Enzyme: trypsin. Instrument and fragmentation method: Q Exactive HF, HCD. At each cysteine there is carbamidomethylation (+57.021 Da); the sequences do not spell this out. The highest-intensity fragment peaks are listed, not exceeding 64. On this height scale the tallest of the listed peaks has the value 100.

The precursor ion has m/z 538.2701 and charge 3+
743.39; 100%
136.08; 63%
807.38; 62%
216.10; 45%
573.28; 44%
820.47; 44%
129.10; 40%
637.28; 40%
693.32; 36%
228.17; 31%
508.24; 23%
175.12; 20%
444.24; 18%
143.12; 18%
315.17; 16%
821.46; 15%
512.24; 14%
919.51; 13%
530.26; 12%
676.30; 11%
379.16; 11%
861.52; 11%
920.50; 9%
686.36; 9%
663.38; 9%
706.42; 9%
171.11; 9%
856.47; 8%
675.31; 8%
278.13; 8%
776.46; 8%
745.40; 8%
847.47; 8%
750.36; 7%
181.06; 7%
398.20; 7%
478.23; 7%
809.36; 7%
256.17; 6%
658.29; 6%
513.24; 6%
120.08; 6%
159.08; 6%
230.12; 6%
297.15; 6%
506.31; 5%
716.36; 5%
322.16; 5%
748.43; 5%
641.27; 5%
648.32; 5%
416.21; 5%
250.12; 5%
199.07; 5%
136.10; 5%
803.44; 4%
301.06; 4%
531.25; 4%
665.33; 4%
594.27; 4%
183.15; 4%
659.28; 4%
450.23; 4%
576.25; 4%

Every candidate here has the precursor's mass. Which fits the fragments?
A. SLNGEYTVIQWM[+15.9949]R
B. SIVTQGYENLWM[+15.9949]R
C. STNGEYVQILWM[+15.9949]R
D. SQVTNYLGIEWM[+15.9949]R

Best fit: D
b and y ions that find a matching peak: 4 for A, 3 for B, 3 for C and 11 for D.

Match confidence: 0.99
Fragment ions: 175.12 y1, 322.16 y2, 508.24 y3, 637.28 y4, 750.36 y5, 807.38 y6, 216.10 b2, 315.17 b3, 416.21 b4, 530.26 b5, 693.32 b6, 573.28 y4-CH4SO, 743.39 y6-CH4SO, 856.47 y7-CH4SO, 199.07 b2-NH3, 297.15 b3-H2O, 398.20 b4-H2O, 512.24 b5-H2O, 675.31 b6-H2O, 676.30 b6-NH3, 665.33 a6, 143.12 int(LG-CO), 171.11 int(LG), 379.16 int(TNY), 478.23 int(VTNY), 136.08 immonium Y